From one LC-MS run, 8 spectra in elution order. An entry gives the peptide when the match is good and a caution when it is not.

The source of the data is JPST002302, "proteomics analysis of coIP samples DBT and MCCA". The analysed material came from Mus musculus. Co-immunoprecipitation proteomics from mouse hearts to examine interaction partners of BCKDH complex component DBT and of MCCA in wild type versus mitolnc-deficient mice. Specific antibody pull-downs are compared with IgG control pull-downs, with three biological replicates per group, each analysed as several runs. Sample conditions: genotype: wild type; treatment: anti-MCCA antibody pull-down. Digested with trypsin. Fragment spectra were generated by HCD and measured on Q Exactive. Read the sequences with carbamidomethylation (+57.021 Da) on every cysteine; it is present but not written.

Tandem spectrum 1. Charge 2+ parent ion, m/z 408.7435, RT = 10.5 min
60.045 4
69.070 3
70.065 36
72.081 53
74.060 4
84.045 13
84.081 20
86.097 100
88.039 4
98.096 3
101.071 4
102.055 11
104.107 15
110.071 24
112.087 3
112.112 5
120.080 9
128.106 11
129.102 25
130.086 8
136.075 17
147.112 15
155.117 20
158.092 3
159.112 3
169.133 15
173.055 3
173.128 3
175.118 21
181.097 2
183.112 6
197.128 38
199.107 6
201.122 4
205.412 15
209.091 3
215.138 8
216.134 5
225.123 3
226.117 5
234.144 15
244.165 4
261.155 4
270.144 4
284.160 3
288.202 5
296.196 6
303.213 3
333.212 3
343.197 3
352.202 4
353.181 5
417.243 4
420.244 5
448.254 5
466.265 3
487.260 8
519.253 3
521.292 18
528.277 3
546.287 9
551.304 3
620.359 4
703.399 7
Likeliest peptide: not identified

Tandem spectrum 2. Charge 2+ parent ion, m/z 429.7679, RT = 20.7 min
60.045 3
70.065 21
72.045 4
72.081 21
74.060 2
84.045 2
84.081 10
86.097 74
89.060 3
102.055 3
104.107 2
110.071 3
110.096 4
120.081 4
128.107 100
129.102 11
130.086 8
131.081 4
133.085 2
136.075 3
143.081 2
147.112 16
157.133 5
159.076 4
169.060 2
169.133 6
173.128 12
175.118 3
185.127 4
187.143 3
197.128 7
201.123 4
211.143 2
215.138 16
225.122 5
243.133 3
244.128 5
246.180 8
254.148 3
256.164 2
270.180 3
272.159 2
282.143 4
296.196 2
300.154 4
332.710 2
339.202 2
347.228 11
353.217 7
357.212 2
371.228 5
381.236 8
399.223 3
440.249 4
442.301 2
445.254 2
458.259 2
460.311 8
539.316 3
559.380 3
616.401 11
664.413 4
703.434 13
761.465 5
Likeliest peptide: (+42.01)-LSGVLTVK (strong)
Ion assignments: {"147.112": "y1", "246.180": "y2", "347.228": "y3", "460.311": "y4", "559.380": "y5", "616.401": "y6", "703.434": "y7", "243.133": "b2", "300.154": "b3", "399.223": "b4", "129.102": "y1-H2O", "130.086": "y1-NH3", "442.301": "y4-H2O", "225.122": "b2-H2O", "282.143": "b3-H2O", "128.107": "a1", "215.138": "a2", "272.159": "a3", "371.228": "a4", "173.128": "int(TV-CO)", "201.123": "int(TV)", "244.128": "int(SGV)", "270.180": "int(GVL)", "357.212": "int(SGVL)", "60.045": "imm S", "72.081": "imm V", "74.060": "imm T", "84.081": "imm K-NH3", "86.097": "imm L/I"}

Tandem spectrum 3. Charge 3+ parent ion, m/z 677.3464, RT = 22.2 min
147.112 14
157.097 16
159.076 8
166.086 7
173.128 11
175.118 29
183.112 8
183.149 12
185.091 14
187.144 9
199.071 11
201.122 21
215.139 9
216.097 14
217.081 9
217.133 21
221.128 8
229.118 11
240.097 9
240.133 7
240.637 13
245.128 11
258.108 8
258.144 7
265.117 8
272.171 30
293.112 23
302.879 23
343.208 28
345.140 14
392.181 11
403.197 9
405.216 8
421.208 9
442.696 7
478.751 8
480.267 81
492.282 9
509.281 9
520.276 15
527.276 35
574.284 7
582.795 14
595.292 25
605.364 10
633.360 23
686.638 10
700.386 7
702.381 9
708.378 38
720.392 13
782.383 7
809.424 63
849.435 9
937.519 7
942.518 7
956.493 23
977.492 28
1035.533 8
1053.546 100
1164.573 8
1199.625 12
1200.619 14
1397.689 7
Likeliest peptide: KYEVLSQ(+0.98)QPFTLDHAPR (strong); alternatively KYEVLSQQ(+0.98)PFTLDHAPR (very weak)
Positional isomers that this scan does not fully resolve.
Ion assignments, assuming the first: {"175.118": "y1", "272.171": "y2", "343.208": "y3", "480.267": "y4", "240.637": "y4 2+", "595.292": "y5", "708.378": "y6", "809.424": "y7", "405.216": "y7 2+", "956.493": "y8", "478.751": "y8 2+", "1053.546": "y9", "527.276": "y9 2+", "1397.689": "y12", "421.208": "b3", "520.276": "b4", "633.360": "b5", "720.392": "b6", "849.435": "b7", "977.492": "b8", "1035.533": "y9-H2O", "1164.573": "y10-NH3", "582.795": "y10-NH3 2+", "403.197": "b3-H2O", "702.381": "b6-H2O", "492.282": "a4", "605.364": "a5", "173.128": "int(LS-CO)", "183.112": "int(LS-H2O)", "187.144": "int(TL-CO)", "199.071": "int(SQ(+0.98)-H2O)", "201.122": "int(LS)", "215.139": "int(TL)", "217.081": "int(SQ(+0.98))", "217.133": "int(PF-CO)", "229.118": "int(EV)", "245.128": "int(PF)", "258.108": "int(Q(+0.98)Q)", "265.117": "int(YE-CO)", "293.112": "int(YE)", "345.140": "int(SQ(+0.98)Q)", "392.181": "int(YEV)", "574.284": "int(PFTLD)"}

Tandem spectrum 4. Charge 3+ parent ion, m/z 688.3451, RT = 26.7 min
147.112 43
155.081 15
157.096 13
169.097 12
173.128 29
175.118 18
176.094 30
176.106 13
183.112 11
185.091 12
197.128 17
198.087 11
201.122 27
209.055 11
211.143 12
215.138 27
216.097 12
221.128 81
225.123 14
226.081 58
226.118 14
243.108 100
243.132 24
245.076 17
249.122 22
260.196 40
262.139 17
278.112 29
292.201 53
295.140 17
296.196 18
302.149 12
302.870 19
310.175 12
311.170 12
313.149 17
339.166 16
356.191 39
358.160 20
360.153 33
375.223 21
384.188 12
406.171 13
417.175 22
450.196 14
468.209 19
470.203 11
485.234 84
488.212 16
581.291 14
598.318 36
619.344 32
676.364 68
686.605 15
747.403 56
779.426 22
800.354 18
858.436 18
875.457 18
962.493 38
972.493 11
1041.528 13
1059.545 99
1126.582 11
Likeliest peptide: NQLEIYNQPSQAGPFDIK with an M+1 precursor (very strong)
Ion assignments: {"147.112": "y1", "260.196": "y2", "375.223": "y3", "619.344": "y5", "310.175": "y5 2+", "676.364": "y6", "747.403": "y7", "875.457": "y8", "962.493": "y9", "1059.545": "y10", "243.108": "b2", "356.191": "b3", "485.234": "b4", "598.318": "b5", "858.436": "y8-NH3", "1041.528": "y10-H2O", "226.081": "b2-NH3", "339.166": "b3-NH3", "468.209": "b4-NH3", "581.291": "b5-NH3", "155.081": "int(GP)", "157.096": "int(PS-CO)", "185.091": "int(PS)", "198.087": "int(SQ-H2O)", "215.138": "int(LE-CO)", "216.097": "int(SQ)", "225.123": "int(LE-H2O)", "226.118": "int(QP)", "243.132": "int(LE)", "278.112": "int(YN)", "295.140": "int(QPS-H2O)", "302.149": "int(GPF)", "313.149": "int(QPS)", "360.153": "int(PFD)", "384.188": "int(PSQA)", "406.171": "int(YNQ)", "417.175": "int(GPFD)"}

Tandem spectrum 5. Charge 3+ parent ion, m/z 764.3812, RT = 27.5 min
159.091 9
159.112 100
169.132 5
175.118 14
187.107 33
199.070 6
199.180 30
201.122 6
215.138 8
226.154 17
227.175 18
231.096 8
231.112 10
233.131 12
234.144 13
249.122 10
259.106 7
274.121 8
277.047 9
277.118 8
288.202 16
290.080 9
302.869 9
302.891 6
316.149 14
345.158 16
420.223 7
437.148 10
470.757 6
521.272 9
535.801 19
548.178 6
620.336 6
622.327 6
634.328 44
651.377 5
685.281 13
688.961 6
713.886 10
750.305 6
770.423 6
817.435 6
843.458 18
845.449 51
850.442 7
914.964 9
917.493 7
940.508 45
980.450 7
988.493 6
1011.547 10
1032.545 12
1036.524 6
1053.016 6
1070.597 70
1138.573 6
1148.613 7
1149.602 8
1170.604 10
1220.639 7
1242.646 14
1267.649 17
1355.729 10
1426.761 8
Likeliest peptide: SVEFECLALGDPKPQVTWSK (very strong)
Ion assignments: {"234.144": "y2", "420.223": "y3", "521.272": "y4", "620.336": "y5", "845.449": "y7", "1070.597": "y9", "535.801": "y9 2+", "1242.646": "y11", "1355.729": "y12", "1426.761": "y13", "713.886": "y13 2+", "770.423": "y14 2+", "850.442": "y15 2+", "914.964": "y16 2+", "988.493": "y17 2+", "1053.016": "y18 2+", "187.107": "b2", "316.149": "b3", "159.112": "a2", "201.122": "int(VT)", "226.154": "int(PK)", "249.122": "int(EF-CO)", "259.106": "int(EF-H2O)", "274.121": "int(CL)", "277.118": "int(EF)", "290.080": "int(EC)", "345.158": "int(CLA)", "437.148": "int(FEC)", "651.377": "int(PKPQVT)", "159.091": "imm W"}

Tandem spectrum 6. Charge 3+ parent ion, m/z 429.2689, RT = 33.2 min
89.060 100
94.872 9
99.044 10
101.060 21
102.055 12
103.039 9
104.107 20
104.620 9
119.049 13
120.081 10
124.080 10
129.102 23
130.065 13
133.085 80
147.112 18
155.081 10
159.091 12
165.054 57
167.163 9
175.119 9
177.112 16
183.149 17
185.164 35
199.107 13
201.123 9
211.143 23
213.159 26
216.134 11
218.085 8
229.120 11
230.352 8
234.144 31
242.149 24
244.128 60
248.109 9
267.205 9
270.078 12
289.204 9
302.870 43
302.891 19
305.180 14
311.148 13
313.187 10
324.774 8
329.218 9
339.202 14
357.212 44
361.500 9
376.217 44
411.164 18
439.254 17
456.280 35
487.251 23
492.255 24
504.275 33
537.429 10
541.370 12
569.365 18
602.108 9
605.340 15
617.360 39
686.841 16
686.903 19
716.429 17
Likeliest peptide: SGVLVLVIQAASK with an M+1 precursor (very strong)
Ion assignments: {"147.112": "y1", "234.144": "y2", "305.180": "y3", "376.217": "y4", "504.275": "y5", "617.360": "y6", "716.429": "y7", "244.128": "b3", "357.212": "b4", "456.280": "b5", "569.365": "b6", "129.102": "y1-H2O", "487.251": "y5-NH3", "339.202": "b4-H2O", "216.134": "a3", "329.218": "a4", "541.370": "a6", "313.187": "int(IQA)"}

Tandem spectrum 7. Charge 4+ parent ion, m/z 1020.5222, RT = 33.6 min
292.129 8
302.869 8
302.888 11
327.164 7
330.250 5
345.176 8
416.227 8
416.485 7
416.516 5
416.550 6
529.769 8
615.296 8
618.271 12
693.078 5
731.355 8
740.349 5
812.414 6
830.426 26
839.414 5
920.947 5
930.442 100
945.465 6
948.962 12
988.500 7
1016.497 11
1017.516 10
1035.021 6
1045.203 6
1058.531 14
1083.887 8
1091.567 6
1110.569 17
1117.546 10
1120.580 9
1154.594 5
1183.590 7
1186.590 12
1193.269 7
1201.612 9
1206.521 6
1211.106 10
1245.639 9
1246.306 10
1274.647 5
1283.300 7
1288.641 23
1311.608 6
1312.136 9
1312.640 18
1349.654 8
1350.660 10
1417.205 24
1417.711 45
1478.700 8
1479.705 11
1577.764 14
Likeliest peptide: SKESADLVWTKPLSDGGSPILGYVVEYQKPGTAQWDR with an M+1 precursor (very strong)
Ion assignments: {"930.442": "y8", "1058.531": "y9", "529.769": "y9 2+", "1186.590": "y10", "1349.654": "y11", "1478.700": "y12", "1577.764": "y13", "948.962": "y16 2+", "1110.569": "y19 2+", "1211.106": "y22 2+", "1312.136": "y24 2+", "1417.205": "y26 2+", "345.176": "b3", "618.271": "b6", "731.355": "b7", "830.426": "b8", "1016.497": "b9", "1117.546": "b10", "1245.639": "b11", "1035.021": "b20 2+", "1091.567": "b21 2+", "1201.612": "b23 2+", "327.164": "b3-H2O", "812.414": "b8-H2O", "920.947": "b18-H2O 2+", "988.500": "a9", "292.129": "int(YQ)", "416.227": "int(WTK)", "1312.640": "y24 2+ iso1", "1350.660": "y11 iso1", "1417.711": "y26 2+ iso1", "1479.705": "y12 iso1"}

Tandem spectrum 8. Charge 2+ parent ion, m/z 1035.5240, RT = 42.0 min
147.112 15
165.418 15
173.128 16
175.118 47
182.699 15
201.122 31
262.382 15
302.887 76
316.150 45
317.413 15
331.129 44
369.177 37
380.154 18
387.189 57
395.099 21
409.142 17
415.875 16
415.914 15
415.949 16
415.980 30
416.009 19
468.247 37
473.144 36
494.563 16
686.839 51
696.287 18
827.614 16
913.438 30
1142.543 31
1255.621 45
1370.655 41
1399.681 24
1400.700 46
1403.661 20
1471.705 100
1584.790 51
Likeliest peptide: SLDAVITN(+0.98)LTQGEEYLFR (very strong)
Ion assignments: {"175.118": "y1", "913.438": "y7", "1142.543": "y9", "1255.621": "y10", "1370.655": "y11", "1471.705": "y12", "1584.790": "y13", "201.122": "b2", "316.150": "b3", "387.189": "b4", "369.177": "b4-H2O", "468.247": "b5-H2O", "173.128": "a2"}